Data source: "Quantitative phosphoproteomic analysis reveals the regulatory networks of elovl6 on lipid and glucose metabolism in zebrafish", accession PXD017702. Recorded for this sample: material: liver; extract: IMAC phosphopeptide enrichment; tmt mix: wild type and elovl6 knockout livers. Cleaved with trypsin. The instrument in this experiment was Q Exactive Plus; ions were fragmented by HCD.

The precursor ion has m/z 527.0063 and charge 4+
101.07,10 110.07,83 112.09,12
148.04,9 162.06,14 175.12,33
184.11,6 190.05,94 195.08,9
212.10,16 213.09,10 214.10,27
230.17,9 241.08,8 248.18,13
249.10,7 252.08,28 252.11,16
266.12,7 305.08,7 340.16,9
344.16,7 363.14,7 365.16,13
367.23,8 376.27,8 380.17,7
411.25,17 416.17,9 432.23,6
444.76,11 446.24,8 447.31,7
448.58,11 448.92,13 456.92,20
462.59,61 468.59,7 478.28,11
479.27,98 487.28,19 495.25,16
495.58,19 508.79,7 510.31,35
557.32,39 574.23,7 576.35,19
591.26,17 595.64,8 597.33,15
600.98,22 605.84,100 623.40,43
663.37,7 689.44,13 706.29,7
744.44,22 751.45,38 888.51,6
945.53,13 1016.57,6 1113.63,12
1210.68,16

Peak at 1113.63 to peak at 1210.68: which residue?
gap=97.05; residue=proline (P); residue mass=97.05

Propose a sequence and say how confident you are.
(ac)-M(ox)DPNQHNPPAGHQIVHVR
Probability: 0.99

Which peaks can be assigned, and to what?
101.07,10 [Imm-Q] 110.07,83 [Imm-H] 112.09,12 [Imm-R-NH3]
148.04,9 [unknown] 162.06,14 [a1] 175.12,33 [y1]
184.11,6 [internal PN-CO] 190.05,94 [b1] 195.08,9 [unknown]
212.10,16 [internal PN] 213.09,10 [internal DP] 214.10,27 [unknown]
230.17,9 [unknown] 241.08,8 [b2-CH4SO] 248.18,13 [unknown]
249.10,7 [unknown] 252.08,28 [unknown] 252.11,16 [internal HN]
266.12,7 [internal QH] 305.08,7 [b2] 340.16,9 [internal PNQ]
344.16,7 [unknown] 363.14,7 [unknown] 365.16,13 [unknown]
367.23,8 [unknown] 376.27,8 [unknown] 380.17,7 [internal NQH]
411.25,17 [y3] 416.17,9 [unknown] 432.23,6 [unknown]
444.76,11 [y7^2] 446.24,8 [unknown] 447.31,7 [unknown]
448.58,11 [unknown] 448.92,13 [unknown] 456.92,20 [unknown]
462.59,61 [unknown] 468.59,7 [unknown] 478.28,11 [internal HQIV]
479.27,98 [unknown] 487.28,19 [unknown] 495.25,16 [unknown]
495.58,19 [unknown] 508.79,7 [y9^2] 510.31,35 [y4]
557.32,39 [y10^2] 574.23,7 [unknown] 576.35,19 [unknown]
591.26,17 [internal PNQHN] 595.64,8 [unknown] 597.33,15 [y11-NH3^2]
600.98,22 [y16^3] 605.84,100 [y11^2] 623.40,43 [y5]
663.37,7 [unknown] 689.44,13 [unknown] 706.29,7 [unknown]
744.44,22 [unknown] 751.45,38 [y6] 888.51,6 [y7]
945.53,13 [y8] 1016.57,6 [y9] 1113.63,12 [y10]
1210.68,16 [y11]

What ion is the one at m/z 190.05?
Ion b1 is the peak at m/z 190.05: the first residue (M), charge 1+.

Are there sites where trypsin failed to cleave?
None.

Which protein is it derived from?
Transcriptional coactivator YAP1 (yap1, Q1L8J7), residues 1 to 18.